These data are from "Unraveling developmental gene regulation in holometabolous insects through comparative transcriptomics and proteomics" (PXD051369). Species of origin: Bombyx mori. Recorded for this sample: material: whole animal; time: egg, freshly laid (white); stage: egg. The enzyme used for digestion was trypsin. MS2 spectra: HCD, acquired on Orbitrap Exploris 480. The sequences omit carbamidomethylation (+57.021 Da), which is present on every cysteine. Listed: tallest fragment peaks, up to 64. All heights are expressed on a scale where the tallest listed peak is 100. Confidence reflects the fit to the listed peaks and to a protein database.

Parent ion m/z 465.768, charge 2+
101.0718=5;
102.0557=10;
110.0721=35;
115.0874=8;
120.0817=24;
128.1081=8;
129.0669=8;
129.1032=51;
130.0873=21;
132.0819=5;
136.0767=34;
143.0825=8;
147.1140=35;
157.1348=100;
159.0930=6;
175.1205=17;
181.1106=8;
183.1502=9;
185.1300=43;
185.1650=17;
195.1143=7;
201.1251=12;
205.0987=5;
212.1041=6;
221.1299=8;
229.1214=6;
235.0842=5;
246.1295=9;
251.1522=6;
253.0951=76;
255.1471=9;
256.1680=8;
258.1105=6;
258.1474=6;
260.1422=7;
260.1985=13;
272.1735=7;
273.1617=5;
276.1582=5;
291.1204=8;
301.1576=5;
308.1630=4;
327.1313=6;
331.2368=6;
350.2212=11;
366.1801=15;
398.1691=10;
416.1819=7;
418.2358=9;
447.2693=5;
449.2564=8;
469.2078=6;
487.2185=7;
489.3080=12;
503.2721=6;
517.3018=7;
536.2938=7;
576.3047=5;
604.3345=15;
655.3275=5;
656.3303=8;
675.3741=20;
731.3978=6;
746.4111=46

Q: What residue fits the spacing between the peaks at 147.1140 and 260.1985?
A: The peaks are 113.0845 apart, matching leucine or isoleucine (L/I) with residue mass 113.0841.

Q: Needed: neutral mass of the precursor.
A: 929.521 Da. Working: subtract the proton mass 1.00728 from the m/z, then multiply by 2.

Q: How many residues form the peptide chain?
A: Length: 10 residues.

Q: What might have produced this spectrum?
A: ALAADASALK, probability 0.99

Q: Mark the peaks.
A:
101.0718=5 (?);
102.0557=10 (?);
110.0721=35 (?);
115.0874=8 (?);
120.0817=24 (?);
128.1081=8 (?);
129.0669=8 (?);
129.1032=51 (y1-H2O);
130.0873=21 (y1-NH3);
132.0819=5 (?);
136.0767=34 (?);
143.0825=8 (?);
147.1140=35 (y1);
157.1348=100 (a2);
159.0930=6 (?);
175.1205=17 (?);
181.1106=8 (?);
183.1502=9 (?);
185.1300=43 (b2);
185.1650=17 (?);
195.1143=7 (?);
201.1251=12 (?);
205.0987=5 (?);
212.1041=6 (?);
221.1299=8 (?);
229.1214=6 (?);
235.0842=5 (?);
246.1295=9 (?);
251.1522=6 (?);
253.0951=76 (?);
255.1471=9 (?);
256.1680=8 (b3);
258.1105=6 (internal AAD);
258.1474=6 (?);
260.1422=7 (?);
260.1985=13 (y2);
272.1735=7 (?);
273.1617=5 (?);
276.1582=5 (?);
291.1204=8 (?);
301.1576=5 (?);
308.1630=4 (?);
327.1313=6 (?);
331.2368=6 (y3);
350.2212=11 (?);
366.1801=15 (?);
398.1691=10 (?);
416.1819=7 (?);
418.2358=9 (?);
447.2693=5 (?);
449.2564=8 (?);
469.2078=6 (?);
487.2185=7 (?);
489.3080=12 (y5);
503.2721=6 (?);
517.3018=7 (?);
536.2938=7 (?);
576.3047=5 (?);
604.3345=15 (y6);
655.3275=5 (?);
656.3303=8 (?);
675.3741=20 (y7);
731.3978=6 (?);
746.4111=46 (y8)